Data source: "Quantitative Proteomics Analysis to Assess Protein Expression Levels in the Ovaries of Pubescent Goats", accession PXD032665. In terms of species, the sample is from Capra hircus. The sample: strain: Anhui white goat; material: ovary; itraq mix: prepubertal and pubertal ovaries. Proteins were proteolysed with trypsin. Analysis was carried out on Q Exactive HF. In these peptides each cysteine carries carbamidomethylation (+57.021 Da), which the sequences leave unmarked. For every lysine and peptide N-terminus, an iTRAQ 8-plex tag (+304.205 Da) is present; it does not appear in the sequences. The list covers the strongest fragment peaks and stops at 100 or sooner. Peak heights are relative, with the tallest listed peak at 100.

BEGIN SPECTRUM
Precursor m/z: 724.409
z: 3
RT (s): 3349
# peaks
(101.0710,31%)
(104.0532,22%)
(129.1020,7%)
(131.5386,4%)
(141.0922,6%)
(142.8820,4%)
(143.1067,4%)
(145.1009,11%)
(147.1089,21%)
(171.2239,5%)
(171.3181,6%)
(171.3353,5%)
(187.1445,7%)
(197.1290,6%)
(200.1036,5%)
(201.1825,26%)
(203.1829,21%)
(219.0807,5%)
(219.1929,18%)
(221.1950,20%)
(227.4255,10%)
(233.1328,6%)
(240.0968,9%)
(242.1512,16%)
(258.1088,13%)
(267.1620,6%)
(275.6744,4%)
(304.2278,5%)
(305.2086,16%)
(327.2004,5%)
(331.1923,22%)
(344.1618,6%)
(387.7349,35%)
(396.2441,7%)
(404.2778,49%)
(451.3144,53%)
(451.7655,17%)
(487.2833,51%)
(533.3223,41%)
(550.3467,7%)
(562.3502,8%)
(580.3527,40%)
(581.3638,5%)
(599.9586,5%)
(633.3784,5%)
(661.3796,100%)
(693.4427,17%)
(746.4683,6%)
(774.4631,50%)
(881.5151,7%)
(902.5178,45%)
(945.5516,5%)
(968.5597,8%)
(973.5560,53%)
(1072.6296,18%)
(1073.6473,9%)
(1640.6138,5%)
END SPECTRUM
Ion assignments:
101.0710 → immonium Q
104.0532 → immonium M
200.1036 → QA internal
219.0807 → MS internal
240.0968 → EQ-H2O internal
258.1088 → EQ internal
305.2086 → tag ion
404.2778 → b1+
451.3144 → y1+
533.3223 → b2+
562.3502 → y2-H2O+
580.3527 → y2+
633.3784 → a3+
661.3796 → b3+
693.4427 → y3+
746.4683 → a4+
774.4631 → b4+
881.5151 → y5+
902.5178 → b5+
968.5597 → y6+
973.5560 → b6+
1072.6296 → b7+
Peptide: VEQLQAVMSSTLEK (confidence 99%)
Intensity explained: 60% | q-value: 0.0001